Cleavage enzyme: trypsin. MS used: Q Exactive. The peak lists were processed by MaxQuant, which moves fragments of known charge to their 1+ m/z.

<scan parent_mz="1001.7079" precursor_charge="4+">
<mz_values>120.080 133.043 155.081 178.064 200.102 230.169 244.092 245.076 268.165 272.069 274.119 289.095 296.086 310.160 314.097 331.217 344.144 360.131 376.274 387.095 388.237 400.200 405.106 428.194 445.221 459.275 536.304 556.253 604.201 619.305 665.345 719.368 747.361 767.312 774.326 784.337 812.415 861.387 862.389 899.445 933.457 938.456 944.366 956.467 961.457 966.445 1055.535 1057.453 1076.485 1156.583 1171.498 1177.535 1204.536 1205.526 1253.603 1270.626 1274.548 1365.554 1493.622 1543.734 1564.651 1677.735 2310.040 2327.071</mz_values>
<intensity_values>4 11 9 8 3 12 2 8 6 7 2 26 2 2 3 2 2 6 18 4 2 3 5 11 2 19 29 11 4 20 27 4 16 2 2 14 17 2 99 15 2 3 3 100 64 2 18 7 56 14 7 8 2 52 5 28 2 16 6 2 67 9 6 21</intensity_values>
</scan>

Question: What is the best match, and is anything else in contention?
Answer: [TMT6plex]-TGAC[Carbamidomethyl]QDVDEC[Carbamidomethyl]QAIPGLC[Carbamidomethyl]QGGNC[Carbamidomethyl]INTVGSFEC[Carbamidomethyl]K[TMT6plex]
ID confidence: 0.99

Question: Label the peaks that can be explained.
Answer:
| m/z | ion |
|---|---|
| 376.274 | y1 |
| 536.304 | y2 |
| 665.345 | y3 |
| 812.415 | y4 |
| 899.445 | y5 |
| 956.467 | y6 |
| 1055.535 | y7 |
| 1156.583 | y8 |
| 1270.626 | y9 |
| 1543.734 | y11 |
| 2327.071 | y19 |
| 331.217 | b1 |
| 388.237 | b2 |
| 459.275 | b3 |
| 619.305 | b4 |
| 747.361 | b5 |
| 862.389 | b6 |
| 961.457 | b7 |
| 1076.485 | b8 |
| 1205.526 | b9 |
| 1365.554 | b10 |
| 1493.622 | b11 |
| 1564.651 | b12 |
| 1677.735 | b13 |
| 938.456 | y6-H2O |
| 1253.603 | y9-NH3 |
| 2310.040 | y19-NH3 |
| 719.368 | a5 |
| 933.457 | a7 |
| 1177.535 | a9 |
| 155.081 | int PG |
| 200.102 | int QA |
| 244.092 | int QD |
| 245.076 | int DE |
| 268.165 | int IPG |
| 274.119 | int LC[Carbamidomethyl] |
| 289.095 | int C[Carbamidomethyl]Q |
| 344.144 | int VDE |
| 360.131 | int AC[Carbamidomethyl]Q |
| 387.095 | int DEC[Carbamidomethyl]-H2O |
| 405.106 | int DEC[Carbamidomethyl] |
| 428.194 | int PGLC[Carbamidomethyl] |
| 556.253 | int PGLC[Carbamidomethyl]Q |
| 120.080 | Imm-F |
| 133.043 | Imm-C(cam) |
| 230.169 | intact tag |

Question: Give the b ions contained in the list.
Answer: b1, b2, b3, b4, b5, b6, b7, b8, b9, b10, b11, b12 and b13.

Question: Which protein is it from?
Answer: Fibrillin-1 (FBN1, P35555), residues 241 to 272.

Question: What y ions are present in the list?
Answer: y1, y2, y3, y4, y5, y6, y7, y8, y9, y11 and y19.

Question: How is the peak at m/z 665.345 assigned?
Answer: That's y3 at m/z 665.345, in other words the last 3 residues (ECK), charge 1+.